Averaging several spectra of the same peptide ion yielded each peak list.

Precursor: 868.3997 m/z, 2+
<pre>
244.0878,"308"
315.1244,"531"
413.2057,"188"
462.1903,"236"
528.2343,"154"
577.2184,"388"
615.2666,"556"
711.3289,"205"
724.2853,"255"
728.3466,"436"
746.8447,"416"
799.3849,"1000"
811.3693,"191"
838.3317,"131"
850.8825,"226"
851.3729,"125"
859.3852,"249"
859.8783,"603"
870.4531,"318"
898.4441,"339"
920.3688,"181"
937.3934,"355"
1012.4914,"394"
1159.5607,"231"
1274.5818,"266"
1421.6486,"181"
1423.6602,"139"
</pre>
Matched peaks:
m/z 413.2057: y3 +HEK
m/z 528.2343: y4 +D
m/z 615.2666: y5 +S
m/z 728.3466: y6 +L
m/z 799.3849: y7 +A
m/z 898.4441: y8 +V
m/z 1012.4914: y9 +N
m/z 1159.5607: y10 +F
m/z 1274.5818: y11 +D
m/z 1421.6486: y12 +F
m/z 711.3289: y12²⁺
m/z 746.8447: y13²⁺ +A
m/z 811.3693: y14²⁺ +E
m/z 244.0878: b2 +NE
m/z 315.1244: b3 +A
m/z 462.1903: b4 +F
m/z 577.2184: b5 +D
m/z 724.2853: b6 +F
m/z 838.3317: b7 +N
m/z 937.3934: b8 +V
m/z 920.3688: b8-NH3
m/z 859.3852: prec-H2O²⁺
m/z 859.8783: prec-NH3²⁺
Peptide: NEAFDFNVALSDHEK (99%)
Modified residues: none
Elemental formula: C76H110N20O27
Monoisotopic mass: 1734.7849 Da
Matched intensity: 91%
Bonds covered: 12 of 14

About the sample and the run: Species sampled: Zea mays. Tandem mass spectra were obtained by CID.